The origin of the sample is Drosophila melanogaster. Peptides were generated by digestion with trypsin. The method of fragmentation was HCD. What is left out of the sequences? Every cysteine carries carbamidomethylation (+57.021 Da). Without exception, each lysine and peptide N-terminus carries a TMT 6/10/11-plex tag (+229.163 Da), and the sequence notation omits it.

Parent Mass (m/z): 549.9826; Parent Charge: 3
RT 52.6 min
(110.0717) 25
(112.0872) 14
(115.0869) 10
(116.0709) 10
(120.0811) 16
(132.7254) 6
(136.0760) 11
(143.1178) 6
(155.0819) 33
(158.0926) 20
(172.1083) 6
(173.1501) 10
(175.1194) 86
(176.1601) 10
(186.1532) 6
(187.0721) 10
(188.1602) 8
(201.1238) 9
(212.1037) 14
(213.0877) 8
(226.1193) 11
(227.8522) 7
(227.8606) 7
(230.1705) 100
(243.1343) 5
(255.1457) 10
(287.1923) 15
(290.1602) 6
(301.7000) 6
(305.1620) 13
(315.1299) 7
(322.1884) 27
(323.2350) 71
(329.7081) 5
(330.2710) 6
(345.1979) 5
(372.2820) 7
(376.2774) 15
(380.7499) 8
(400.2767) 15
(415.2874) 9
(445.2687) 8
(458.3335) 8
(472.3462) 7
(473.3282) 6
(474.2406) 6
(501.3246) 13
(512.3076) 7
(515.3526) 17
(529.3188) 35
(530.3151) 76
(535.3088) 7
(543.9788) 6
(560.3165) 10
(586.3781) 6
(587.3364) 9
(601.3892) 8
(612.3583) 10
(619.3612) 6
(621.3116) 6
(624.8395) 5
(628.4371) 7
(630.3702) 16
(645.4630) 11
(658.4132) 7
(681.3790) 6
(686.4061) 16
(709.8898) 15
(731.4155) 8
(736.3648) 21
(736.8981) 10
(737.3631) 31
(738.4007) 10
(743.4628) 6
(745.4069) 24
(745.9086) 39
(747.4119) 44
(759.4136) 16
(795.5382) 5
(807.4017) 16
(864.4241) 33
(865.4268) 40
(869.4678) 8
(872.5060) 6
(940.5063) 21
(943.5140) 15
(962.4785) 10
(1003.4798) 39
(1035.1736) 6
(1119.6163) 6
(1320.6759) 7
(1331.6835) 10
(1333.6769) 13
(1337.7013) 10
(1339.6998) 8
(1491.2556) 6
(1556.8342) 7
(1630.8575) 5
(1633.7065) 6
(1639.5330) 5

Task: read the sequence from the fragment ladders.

Precursor m/z 549.9826 at 3+ works out to 1646.926 Da neutral mass.

Stepping through the y ions from the C-terminus, beginning from water plus a proton (19.018):
y1 175.1194: +156.1016 = R
y3 645.4630: +470.3436 = a mass that would fit K(+229.16) + L/I
y(n) 1119.6163: +474.1533 = residues left unassigned
Between the last y ion and the whole peptide (MH+): 528.32 = a mass that would fit L/I + W, after taking off the terminal +229.16

The b series goes from the N-terminus, and its starting value is a proton (1.007):
b1 287.1923: +286.1850 = G with the terminal +229.16
b2 400.2767: +113.0844 = L/I
b3 529.3188: +129.0421 = E
b4 630.3702: +101.0514 = T
b5 759.4136: +129.0434 = E
b7 1003.4798: +244.0662 = a mass that would fit D + E
From the last b ion to the whole peptide (MH+, less water): 626.44 = residues left unassigned

From these steps alone: GLETE<244.0662><470.3436>R. Any L could be I.

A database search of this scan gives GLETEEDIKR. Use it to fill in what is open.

- ED: calculated 244.070, observed 244.0662
- IK(+229.16): calculated 470.342, observed 470.3436
Its calculated mass is 1646.924 Da, and the precursor gives 1646.926.

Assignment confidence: 99%
Peak labels:
230.1705,tag ion
175.1194,y1
323.2350,y3^2+
1003.4798,b7
529.3188,b3
158.0926,y1-NH3
515.3526,y2-NH3
630.3702,b4
759.4136,b5
400.2767,b2
287.1923,b1
112.0872,immonium R-NH3
501.3246,a3
645.4630,y3
560.3165,y7^2+
612.3583,b4-H2O
731.4155,a5
445.2687,y5^2+
380.7499,y4^2+
372.2820,a2
628.4371,y3-NH3
543.9788,p-H2O^3+
743.4628,y4-NH3
586.3781,int. DIK
872.5060,y5-NH3
1119.6163,y7
681.3790,y9^2+
624.8395,y8^2+